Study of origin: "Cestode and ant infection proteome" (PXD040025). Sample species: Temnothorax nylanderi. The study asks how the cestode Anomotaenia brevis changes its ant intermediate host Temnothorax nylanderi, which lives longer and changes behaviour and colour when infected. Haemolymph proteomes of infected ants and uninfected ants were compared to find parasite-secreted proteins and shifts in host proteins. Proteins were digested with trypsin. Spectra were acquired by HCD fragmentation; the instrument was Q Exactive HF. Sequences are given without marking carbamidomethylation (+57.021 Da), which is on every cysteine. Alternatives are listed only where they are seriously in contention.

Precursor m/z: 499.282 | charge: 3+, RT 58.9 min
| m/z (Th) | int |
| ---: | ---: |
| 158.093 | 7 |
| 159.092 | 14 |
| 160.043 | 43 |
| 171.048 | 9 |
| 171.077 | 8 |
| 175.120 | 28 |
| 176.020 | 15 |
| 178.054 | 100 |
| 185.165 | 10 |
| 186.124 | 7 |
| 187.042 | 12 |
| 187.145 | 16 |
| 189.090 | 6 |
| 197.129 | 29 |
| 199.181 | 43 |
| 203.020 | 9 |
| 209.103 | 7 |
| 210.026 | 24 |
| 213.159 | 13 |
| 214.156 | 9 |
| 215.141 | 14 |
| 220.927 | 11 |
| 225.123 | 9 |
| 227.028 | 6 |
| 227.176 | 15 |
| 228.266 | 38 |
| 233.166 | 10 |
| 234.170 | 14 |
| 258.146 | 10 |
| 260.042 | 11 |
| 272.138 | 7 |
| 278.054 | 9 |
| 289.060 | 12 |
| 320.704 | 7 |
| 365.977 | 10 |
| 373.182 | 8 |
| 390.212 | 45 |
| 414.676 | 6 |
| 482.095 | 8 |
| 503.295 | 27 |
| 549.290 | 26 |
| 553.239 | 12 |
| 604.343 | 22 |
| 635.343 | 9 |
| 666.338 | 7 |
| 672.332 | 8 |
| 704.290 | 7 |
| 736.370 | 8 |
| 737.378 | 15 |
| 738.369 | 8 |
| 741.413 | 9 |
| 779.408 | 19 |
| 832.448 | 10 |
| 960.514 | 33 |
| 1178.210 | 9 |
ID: LLTAHGADLTITNR 99%
Formula: C64H110N20O21; Calculated monoisotopic mass: 1494.8154 Da; Share of listed intensity explained: 33%; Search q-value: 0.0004; Order taken from the database: T3-A4, G6-A7, T12-N13
Interpreted peaks: y1-NH3 at 158.093 | y1 at 175.120 | a2 at 199.181 | b2 at 227.176 | y2-NH3 at 272.138 | y3-NH3 at 373.182 | y3 at 390.212 | y4 at 503.295 | y10++ at 549.290 | y5 at 604.343 | b8 at 779.408 | y7 at 832.448 | y9 at 960.514